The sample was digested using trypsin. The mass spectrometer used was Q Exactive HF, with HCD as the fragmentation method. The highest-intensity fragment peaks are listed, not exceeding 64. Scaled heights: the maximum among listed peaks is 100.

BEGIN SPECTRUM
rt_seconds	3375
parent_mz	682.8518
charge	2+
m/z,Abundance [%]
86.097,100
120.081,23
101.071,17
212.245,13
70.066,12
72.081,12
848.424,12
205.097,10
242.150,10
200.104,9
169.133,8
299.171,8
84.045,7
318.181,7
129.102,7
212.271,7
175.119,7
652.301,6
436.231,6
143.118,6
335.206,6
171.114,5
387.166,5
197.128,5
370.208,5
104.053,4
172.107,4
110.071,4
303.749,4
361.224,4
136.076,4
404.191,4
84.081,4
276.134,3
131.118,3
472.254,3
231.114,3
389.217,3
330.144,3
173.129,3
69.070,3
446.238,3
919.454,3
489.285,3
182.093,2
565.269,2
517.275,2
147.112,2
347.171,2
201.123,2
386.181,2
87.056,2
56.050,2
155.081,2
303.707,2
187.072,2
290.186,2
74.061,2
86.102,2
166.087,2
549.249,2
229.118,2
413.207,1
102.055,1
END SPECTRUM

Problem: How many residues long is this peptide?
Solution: Residue count: 12.

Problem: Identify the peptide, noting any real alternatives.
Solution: FGIQAPVSEFNR, very high, 99%

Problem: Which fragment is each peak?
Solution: L/I immonium (86.097) | F immonium (120.081) | Q immonium (101.071) | P immonium (70.066) | V immonium (72.081) | y7 (848.424) | b2 (205.097) | internal-IQ (242.150) | internal-QA (200.104) | internal-PV-CO (169.133) | internal-GIQ (299.171) | E-H2O immonium (84.045) | b3 (318.181) | y1 (175.119) | y5 (652.301) | y3 (436.231) | internal-GI-CO (143.118) | internal-GI (171.114) | internal-PV (197.128) | internal-GIQA (370.208) | internal-QA-CO (172.107) | b4 (446.238) | y8 (919.454) | y4 (565.269) | b5 (517.275) | N immonium (87.056) | a3 (290.186) | E immonium (102.055)